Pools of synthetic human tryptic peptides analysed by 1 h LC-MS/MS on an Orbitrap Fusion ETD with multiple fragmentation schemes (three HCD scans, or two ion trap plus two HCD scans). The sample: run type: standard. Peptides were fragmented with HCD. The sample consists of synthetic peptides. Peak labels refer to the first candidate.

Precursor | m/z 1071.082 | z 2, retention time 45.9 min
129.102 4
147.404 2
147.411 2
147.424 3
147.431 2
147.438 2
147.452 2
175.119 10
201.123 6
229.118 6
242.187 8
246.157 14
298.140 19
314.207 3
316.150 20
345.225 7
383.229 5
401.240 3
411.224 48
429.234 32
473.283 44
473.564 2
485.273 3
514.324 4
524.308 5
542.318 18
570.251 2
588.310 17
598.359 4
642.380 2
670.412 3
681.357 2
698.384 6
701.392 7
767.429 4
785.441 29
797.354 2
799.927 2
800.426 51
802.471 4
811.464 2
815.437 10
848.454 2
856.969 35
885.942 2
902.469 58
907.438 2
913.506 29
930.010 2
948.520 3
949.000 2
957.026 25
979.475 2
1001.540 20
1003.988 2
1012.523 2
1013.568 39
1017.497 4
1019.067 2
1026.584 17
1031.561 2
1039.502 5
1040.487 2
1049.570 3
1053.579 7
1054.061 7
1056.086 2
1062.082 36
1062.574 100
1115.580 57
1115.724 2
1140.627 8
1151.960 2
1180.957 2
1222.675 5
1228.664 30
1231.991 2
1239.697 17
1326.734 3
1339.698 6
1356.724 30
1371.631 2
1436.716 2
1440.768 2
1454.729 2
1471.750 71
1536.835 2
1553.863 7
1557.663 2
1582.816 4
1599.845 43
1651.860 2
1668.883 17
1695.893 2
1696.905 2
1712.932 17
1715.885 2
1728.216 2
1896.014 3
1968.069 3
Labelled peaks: 175.12 = y1; 201.12 = a2; 229.12 = b2; 242.19 = int. IK; 246.16 = y2; 298.14 = b3-H2O; 314.21 = int. LSI; 316.15 = b3; 345.23 = y3; 401.24 = a4; 411.22 = b4-H2O; 429.23 = b4; 473.28 = y4; 485.27 = int. IKDQ; 514.32 = a5; 524.31 = b5-H2O; 542.32 = b5; 588.31 = y5; 670.41 = b6; 701.39 = y6; 767.43 = b7-H2O; 785.44 = b7; 800.43 = y14++; 815.44 = y7; 848.45 = y15-NH3++; 856.97 = y15++; 902.47 = y8; 913.51 = b8; 957.03 = y17++; 1001.54 = y9; 1013.57 = y18++; 1026.58 = b9; 1062.08 = parent-H2O++; 1062.57 = parent-NH3++; 1115.58 = y10; 1140.63 = b10; 1222.68 = b11-NH3; 1228.66 = y11; 1239.70 = b11; 1326.73 = b12; 1339.70 = y12-NH3; 1356.72 = y12; 1440.77 = b13; 1454.73 = y13-NH3; 1471.75 = y13; 1536.84 = b14-NH3; 1553.86 = b14; 1582.82 = y14-NH3; 1599.85 = y14; 1651.86 = b15-NH3; 1668.88 = b15; 1695.89 = y15-NH3; 1696.91 = y15-NH3 M+1; 1712.93 = y15; 1896.01 = b17
Candidates:
- DLSIIKDQLNVSNIDQVAR (99%)
PTMs: none
Chemical formula: C91H157N27O32
Theoretical neutral mass: 2140.1488 Da
Share of listed intensity explained: 90%
Measured neutral mass: 2140.149 Da